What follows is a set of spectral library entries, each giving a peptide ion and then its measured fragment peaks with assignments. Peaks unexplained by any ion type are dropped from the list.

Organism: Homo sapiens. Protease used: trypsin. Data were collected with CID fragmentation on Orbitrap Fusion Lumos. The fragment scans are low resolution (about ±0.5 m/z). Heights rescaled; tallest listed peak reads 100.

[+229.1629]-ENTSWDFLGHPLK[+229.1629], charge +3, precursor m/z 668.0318
293.75 | 2 [y3++]
362.39 | 5 [y4++]
376.32 | 11 [y1]
390.89 | 3 [y5++]
455.31 | 3 [b2-H2O]
489.46 | 7 [y2]
490.42 | 2 [y2 iso1]
520.96 | 14 [y7++]
586.49 | 100 [y3]
587.50 | 9 [y3 iso1]
640.32 | 2 [b9++]
643.35 | 2 [b4-H2O]
661.37 | 3 [b4]
709.02 | 30 [b10++]
723.51 | 3 [y4]
780.61 | 9 [y5]
822.74 | 2 [y12++]
893.75 | 1 [y6]
962.55 | 21 [b6]
963.48 | 3 [b6 iso1]
1109.61 | 7 [b7]
1222.66 | 10 [b8]
1223.63 | 4 [b8 iso1]
1279.69 | 30 [b9]
1280.74 | 6 [b9 iso1]
Confidence in the match: confident

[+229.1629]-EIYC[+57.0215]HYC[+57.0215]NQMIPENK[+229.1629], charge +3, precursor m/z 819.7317
376.29 | 3 [y1]
490.36 | 4 [y2]
699.47 | 2 [y4-NH3]
716.49 | 82 [y4]
717.48 | 38 [y4 iso1]
749.72 | 64 [b9++]
795.42 | 3 [b4]
829.59 | 8 [y5]
863.27 | 11 [b11-NH3++]
871.82 | 100 [b11++]
932.53 | 7 [b5]
933.58 | 3 [b5 iso1]
960.62 | 5 [y6]
1095.58 | 3 [b6]
Confidence in the match: confident

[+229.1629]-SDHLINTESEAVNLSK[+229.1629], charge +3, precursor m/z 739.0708
376.35 | 19 [y1]
463.37 | 63 [y2]
464.40 | 2 [y2 iso1]
570.41 | 13 [b8++]
576.52 | 18 [y3]
614.00 | 8 [b9++]
669.47 | 13 [b10-H2O++]
672.54 | 3 [y4-H2O]
673.49 | 6 [y4-NH3]
678.48 | 26 [b10++]
690.56 | 53 [y4]
691.60 | 3 [y4 iso1]
714.01 | 88 [b11++]
763.54 | 54 [b12++]
772.60 | 5 [y5-NH3]
789.64 | 16 [y5]
790.64 | 2 [y5 iso1]
795.47 | 8 [b5]
820.60 | 49 [b13++]
860.67 | 9 [y6]
877.13 | 100 [b14++]
909.60 | 2 [b6]
911.85 | 16 [b15-H2O++]
920.57 | 27 [b15++]
989.73 | 2 [y7]
1076.67 | 5 [y8]
1139.77 | 3 [b8]
Confidence in the match: confident

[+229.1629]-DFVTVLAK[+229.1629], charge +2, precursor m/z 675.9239
345.23 | 47 [b1]
376.33 | 52 [y1]
447.37 | 63 [y2]
464.33 | 15 [a2]
492.37 | 58 [b2]
543.45 | 6 [y3-NH3]
560.46 | 84 [y3]
563.40 | 15 [a3]
591.42 | 76 [b3]
592.35 | 4 [b3 iso1]
659.49 | 43 [y4]
660.42 | 12 [y4 iso1]
666.93 | 38 [prec-H2O++]
692.47 | 44 [b4]
742.66 | 4 [y5-H2O]
760.61 | 100 [y5]
761.61 | 6 [y5 iso1]
763.54 | 8 [a5]
773.52 | 29 [b5-H2O]
791.56 | 62 [b5]
859.63 | 39 [y6]
860.45 | 4 [y6 iso1]
904.65 | 59 [b6]
905.61 | 3 [b6 iso1]
975.69 | 33 [b7]
1006.79 | 54 [y7]
Confidence in the match: confident

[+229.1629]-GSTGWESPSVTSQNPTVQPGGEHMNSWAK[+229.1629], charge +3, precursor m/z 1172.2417
718.47 | 16 [b5]
720.47 | 18 [y4]
721.88 | 43 [y11++]
834.55 | 18 [y5]
835.66 | 28 [y13++]
847.53 | 41 [b6]
848.53 | 16 [b6 iso1]
934.53 | 87 [b7 or y15++]
965.55 | 21 [y6]
1102.62 | 15 [y7]
1103.70 | 10 [y7 iso1]
1199.41 | 10 [y20++]
1217.58 | 18 [b10]
1288.85 | 10 [y9]
1289.76 | 10 [y9 iso1]
1318.67 | 19 [b11]
1341.55 | 15 [b24++]
1405.77 | 10 [b12]
1442.78 | 100 [y11]
1443.79 | 99 [y11 iso1]
1533.89 | 19 [b13]
1534.78 | 28 [b27++]
1553.85 | 25 [y12-NH3]
1647.92 | 31 [b14]
Confidence in the match: confident

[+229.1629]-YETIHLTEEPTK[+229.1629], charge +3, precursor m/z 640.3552
287.81 | 2 [y3++]
376.33 | 5 [y1]
437.38 | 41 [b5++]
477.43 | 4 [y2]
493.86 | 24 [b6++]
522.37 | 5 [b2]
535.41 | 10 [b7-H2O++]
544.44 | 25 [b7++]
556.45 | 3 [y3-H2O]
574.47 | 81 [y3]
575.48 | 6 [y3 iso1]
592.45 | 5 [y8++]
595.43 | 4 [a3]
599.95 | 21 [b8-H2O++]
608.87 | 36 [b8++]
634.43 | 10 [prec-H2O+++]
664.41 | 13 [b9-H2O++]
673.50 | 100 [b9++]
685.53 | 7 [y4-H2O]
703.54 | 19 [y4]
722.05 | 4 [b10++]
736.51 | 18 [b4]
814.54 | 2 [y5-H2O]
832.55 | 13 [y5]
855.57 | 2 [b5-H2O]
873.58 | 10 [b5]
933.60 | 22 [y6]
934.60 | 2 [y6 iso1]
986.62 | 3 [b6]
1046.65 | 4 [y7]
Confidence in the match: confident